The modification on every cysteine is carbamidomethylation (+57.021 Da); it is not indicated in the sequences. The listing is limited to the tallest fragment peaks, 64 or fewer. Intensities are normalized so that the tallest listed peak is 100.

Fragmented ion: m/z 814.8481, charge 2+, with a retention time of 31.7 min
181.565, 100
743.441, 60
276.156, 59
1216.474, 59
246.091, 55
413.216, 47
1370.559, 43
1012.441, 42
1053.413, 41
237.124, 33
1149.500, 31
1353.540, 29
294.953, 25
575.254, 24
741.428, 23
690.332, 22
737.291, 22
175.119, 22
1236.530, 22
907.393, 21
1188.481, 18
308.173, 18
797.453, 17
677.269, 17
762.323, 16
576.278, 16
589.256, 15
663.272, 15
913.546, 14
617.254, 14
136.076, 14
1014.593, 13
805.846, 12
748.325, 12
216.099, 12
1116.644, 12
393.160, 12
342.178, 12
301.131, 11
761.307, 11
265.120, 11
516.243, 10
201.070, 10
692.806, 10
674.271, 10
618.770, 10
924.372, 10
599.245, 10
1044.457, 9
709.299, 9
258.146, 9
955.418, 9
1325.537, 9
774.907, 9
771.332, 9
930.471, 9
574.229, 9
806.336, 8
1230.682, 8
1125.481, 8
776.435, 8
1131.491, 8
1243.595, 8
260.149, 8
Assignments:
ion	m/z
y2 +K[Acetyl]S	276.156
y3 +H	413.216
y4 +Y	576.278
y7 +SYE	955.418
y8 +G	1012.441
y9 +H	1149.500
y9++	575.254
y10 +S	1236.530
y10++	618.770
b2 +MN	246.091
b3 +F	393.160
b5 +SH	617.254
b6 +G	674.271
b7 +S	761.307
b8 +Y	924.372
b9 +E	1053.413
b10 +Y	1216.474
b11 +H	1353.540
b11++	677.269
b12++ +K[Acetyl]	762.323
y2-H2O	258.146
y9-H2O	1131.491
b5-H2O	599.245
a5	589.256
a10	1188.481
a11	1325.537
parent-H2O++	805.846
parent-NH3++	806.336
internal YH	301.131
internal HK[Acetyl]	308.173
imm. Y	136.076
First choice: MNFSHGSYEYHK[Acetyl]S
P(correct): 0.99
Modified residues: acetylation on K12; Molecular formula: C72H97N19O23S; Mass error: +5.6 ppm; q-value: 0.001; Protein: Pyruvate kinase 1 (CDC19, P00549); Observed mass: 1627.682 Da; Order taken from the database: M1-N2

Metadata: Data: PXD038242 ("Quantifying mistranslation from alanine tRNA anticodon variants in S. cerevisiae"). organism=Saccharomyces cerevisiae. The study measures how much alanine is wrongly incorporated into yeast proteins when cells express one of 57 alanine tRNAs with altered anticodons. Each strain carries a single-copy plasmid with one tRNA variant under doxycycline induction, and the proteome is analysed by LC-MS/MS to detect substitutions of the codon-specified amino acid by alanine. The sample: material: cells; medium: medium lacking leucine and uracil. Protease: trypsin. These are HCD spectra acquired on Orbitrap Eclipse.